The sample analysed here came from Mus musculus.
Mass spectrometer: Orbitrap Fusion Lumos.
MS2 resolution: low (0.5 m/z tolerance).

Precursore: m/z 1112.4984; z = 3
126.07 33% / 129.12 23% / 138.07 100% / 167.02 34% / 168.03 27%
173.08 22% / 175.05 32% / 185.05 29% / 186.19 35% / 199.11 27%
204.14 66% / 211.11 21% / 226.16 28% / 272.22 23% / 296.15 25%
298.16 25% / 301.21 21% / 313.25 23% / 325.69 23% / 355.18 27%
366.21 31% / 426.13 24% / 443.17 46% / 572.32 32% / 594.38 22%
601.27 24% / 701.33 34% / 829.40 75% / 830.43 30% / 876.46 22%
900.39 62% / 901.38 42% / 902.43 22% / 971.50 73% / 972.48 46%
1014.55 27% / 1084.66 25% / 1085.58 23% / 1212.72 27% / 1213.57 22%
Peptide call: not identified
Measured neutral mass: 3334.473 Da